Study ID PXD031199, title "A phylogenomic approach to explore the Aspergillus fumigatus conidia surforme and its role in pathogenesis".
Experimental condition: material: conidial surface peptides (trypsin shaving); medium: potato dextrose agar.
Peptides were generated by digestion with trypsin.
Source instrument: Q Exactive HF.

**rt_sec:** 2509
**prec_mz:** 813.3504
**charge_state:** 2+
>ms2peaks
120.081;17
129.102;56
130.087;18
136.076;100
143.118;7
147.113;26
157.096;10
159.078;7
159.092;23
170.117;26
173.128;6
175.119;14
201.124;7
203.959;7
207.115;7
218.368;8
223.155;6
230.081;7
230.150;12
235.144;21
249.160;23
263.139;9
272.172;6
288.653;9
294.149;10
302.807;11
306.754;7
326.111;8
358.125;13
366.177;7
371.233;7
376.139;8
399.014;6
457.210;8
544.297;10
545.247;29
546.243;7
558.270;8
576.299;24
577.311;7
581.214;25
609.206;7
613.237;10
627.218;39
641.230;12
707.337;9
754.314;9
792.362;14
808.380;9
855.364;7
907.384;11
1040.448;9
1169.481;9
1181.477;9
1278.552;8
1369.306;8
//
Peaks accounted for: imm Y 136.076, y1-H2O 129.102, y1 147.113, imm W 159.092, y1-NH3 130.087, y2-CH4SO 230.150, b5 641.230, y2 294.149, a5 613.237, b6 754.314, y7-CH4SO 808.380, y6-CH4SO 707.337, b10 1169.481, b9 1040.448, y3 457.210, int. DHL 366.177, b7 855.364
Proposed peptide: SDWDHLTGQEYM[Oxidation]K (secure)
Elemental formula: C70H100N18O25S | Precursor mass error: +2.1 ppm | Share of listed intensity explained: 42% | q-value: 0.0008 | Measured neutral mass: 1624.686 Da | Order not shown by the fragments: S1-H5, G8-Q9